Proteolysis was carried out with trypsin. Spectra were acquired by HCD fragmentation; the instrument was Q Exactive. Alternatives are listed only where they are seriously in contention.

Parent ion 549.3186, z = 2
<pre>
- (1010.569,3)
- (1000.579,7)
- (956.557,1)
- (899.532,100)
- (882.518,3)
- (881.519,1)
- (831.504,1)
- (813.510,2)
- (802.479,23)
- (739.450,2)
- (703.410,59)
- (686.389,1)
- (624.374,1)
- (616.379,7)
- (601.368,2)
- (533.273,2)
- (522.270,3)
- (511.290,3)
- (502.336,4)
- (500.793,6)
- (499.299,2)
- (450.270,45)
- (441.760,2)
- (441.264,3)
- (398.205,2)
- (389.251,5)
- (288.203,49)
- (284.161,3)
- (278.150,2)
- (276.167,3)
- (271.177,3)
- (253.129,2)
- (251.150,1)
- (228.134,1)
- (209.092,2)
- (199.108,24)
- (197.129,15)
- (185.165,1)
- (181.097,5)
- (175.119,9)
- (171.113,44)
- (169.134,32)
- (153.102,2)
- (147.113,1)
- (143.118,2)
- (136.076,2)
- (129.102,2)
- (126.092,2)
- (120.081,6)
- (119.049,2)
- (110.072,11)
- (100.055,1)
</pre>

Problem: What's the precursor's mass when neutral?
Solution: By the relation M = (m/z − 1.00728) × 2, M is 1096.623 Da.

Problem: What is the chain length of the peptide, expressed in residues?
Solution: Number of residues: 10.

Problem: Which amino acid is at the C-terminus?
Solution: Residue: arginine (R).

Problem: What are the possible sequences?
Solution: PTPVSNLITR
Certainty: 99%

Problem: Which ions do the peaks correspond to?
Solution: 175.119 -> y1 | 276.167 -> y2 | 389.251 -> y3 | 502.336 -> y4 | 616.379 -> y5 | 703.410 -> y6 | 802.479 -> y7 | 899.532 -> y8 | 450.270 -> y8^2 | 1000.579 -> y9 | 500.793 -> y9^2 | 199.108 -> b2 | 686.389 -> y6-17 | 881.519 -> y8-18 | 441.264 -> y8-18^2 | 441.760 -> y8-17^2 | 181.097 -> b2-18 | 278.150 -> b3-18 | 171.113 -> a2 | 169.134 -> int PV-28 | 197.129 -> int PV | 228.134 -> int NL | 284.161 -> int PVS | 398.205 -> int PVSN | 511.290 -> int PVSNL | 624.374 -> int PVSNLI

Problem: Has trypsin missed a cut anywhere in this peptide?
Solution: None were missed.

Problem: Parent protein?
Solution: E3 UFM1-protein ligase 1 (UFL1, Q5ZMG1, Gallus gallus), residues 200 to 209.

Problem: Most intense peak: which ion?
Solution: m/z 899.532 is identified as y8, representing the last 8 residues (PVSNLITR), charge 1+.